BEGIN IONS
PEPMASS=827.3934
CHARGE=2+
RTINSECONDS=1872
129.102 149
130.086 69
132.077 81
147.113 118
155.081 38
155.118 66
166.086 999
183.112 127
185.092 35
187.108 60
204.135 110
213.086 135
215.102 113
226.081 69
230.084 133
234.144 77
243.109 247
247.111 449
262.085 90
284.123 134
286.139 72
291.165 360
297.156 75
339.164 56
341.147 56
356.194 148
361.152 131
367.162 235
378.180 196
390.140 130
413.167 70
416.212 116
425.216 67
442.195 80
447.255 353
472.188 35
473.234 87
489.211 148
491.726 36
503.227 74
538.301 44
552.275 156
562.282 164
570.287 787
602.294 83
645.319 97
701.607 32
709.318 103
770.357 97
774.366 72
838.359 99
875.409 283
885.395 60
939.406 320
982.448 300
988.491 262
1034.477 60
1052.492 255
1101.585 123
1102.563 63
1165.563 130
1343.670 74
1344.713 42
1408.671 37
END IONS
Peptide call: VM(+15.99)NQLLTEM(+15.99)DGVGSK
Confidence: secure
Molecular formula: C67H116N18O26S2; Monoisotopic mass: 1652.7750 Da; Precursor mass error: -1.6 ppm; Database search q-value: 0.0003; Source protein: Cell division cycle protein 48 (hCdc48, B5Y3R0); Organism: Phaeodactylum tricornutum; Precursor neutral mass: 1652.772 Da; Stretches of unproven order: V1-M2, G11-V12
Peak identities: b2+ = 247.111, y3+ = 291.165, y5+ = 447.255, y9+ = 939.406, y9-CH4SO+ = 875.409, y10-CH4SO+ = 988.491, y10+ = 1052.492, y6+ = 562.282, y1-H2O+ = 129.102, int NQL = 356.194, b4+ = 489.211, b3+ = 361.152, int M(+15.99)NQ = 390.140, y11+ = 1165.563, b2-CH4SO+ = 183.112, y1+ = 147.113, y7+ = 709.318, y8+ = 838.359, y7-CH4SO+ = 645.319, b5+ = 602.294, y2+ = 234.144, b3-CH4SO+ = 297.156, int M(+15.99)NQL = 503.227, y13-CH4SO+ = 1343.670, y8-CH4SO+ = 774.366, y1-NH3+ = 130.086, b4-CH4SO+ = 425.216, y10-H2O+ = 1034.477, b4-NH3+ = 472.188

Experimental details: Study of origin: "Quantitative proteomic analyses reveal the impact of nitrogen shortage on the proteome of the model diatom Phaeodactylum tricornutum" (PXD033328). This sample is of Phaeodactylum tricornutum origin. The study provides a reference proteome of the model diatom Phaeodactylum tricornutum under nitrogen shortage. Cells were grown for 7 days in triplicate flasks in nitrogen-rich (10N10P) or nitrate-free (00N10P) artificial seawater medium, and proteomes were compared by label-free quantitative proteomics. The sample: strain: Pt1 CCMP2561; material: cells; time: 7 days. Proteins were subjected to digestion with trypsin. Fragmentation by HCD; spectra measured on Q Exactive HF.